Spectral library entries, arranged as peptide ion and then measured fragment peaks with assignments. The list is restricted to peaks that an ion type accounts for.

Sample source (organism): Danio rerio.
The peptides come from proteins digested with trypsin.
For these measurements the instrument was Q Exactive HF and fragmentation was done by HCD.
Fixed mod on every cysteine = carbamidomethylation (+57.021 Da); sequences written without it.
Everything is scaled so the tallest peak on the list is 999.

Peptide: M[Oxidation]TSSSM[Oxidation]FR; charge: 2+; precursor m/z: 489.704
175.119, 999 (y1)
730.324, 200 (y6)
666.321, 186 (y6-CH4SO)
643.288, 125 (y5)
249.091, 112 (b2)
185.092, 89 (b2-CH4SO)
556.257, 87 (y4)
579.290, 79 (y5-CH4SO)
158.092, 76 (y1-NH3)
Chance of being right: 99%

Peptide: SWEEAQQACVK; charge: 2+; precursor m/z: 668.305
129.103, 999 (y1-H2O)
246.124, 309 (a2)
933.452, 257 (y8)
1062.488, 229 (y9)
605.302, 211 (y5)
804.406, 199 (y7)
274.118, 195 (b2)
147.113, 158 (y1)
Chance of being right: 99%